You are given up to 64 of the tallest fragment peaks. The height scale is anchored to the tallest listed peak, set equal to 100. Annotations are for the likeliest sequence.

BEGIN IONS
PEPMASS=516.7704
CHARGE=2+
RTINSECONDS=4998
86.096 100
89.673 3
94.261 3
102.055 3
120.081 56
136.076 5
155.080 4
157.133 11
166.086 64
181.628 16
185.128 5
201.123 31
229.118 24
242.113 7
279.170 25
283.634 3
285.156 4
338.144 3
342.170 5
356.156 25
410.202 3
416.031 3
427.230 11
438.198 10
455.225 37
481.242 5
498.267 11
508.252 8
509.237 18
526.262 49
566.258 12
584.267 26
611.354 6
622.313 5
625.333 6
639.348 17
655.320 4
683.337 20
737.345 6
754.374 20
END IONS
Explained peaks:
166.086: y1 +F
279.170: y2 +I
229.118: b2 +VE
584.267: b6
683.337: b7 +V
754.374: b8 +A
566.258: b6-18
737.345: b8-17
201.123: a2
155.080: internal PG
157.133: internal AI-28
185.128: internal AI
242.113: internal PGS
285.156: internal NVA
356.156: internal PGSN
455.225: internal PGSNV
526.262: internal PGSNVA
86.096: imm. L/I
102.055: imm. E
120.081: imm. F
Call: VEPGSNVAIF
Match confidence: confident, 99%
Mods: none
Chemical formula: C47H73N11O15
Theoretical neutral mass: 1031.5288 Da
Intensity explained: 78%
Backbone bonds with an ion: 5 of 9
Neutral mass: 1031.526 Da
Termini: one end was not made by the enzyme

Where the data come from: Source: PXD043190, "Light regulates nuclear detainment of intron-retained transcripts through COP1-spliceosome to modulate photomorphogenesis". The material is from Arabidopsis thaliana. Recorded for this sample: genotype: DCS2 overexpression (YFP tag); treatment: immunoprecipitation bait DCS2 (YFP tag). Proteins were digested with trypsin. Setup: Orbitrap Fusion, HCD.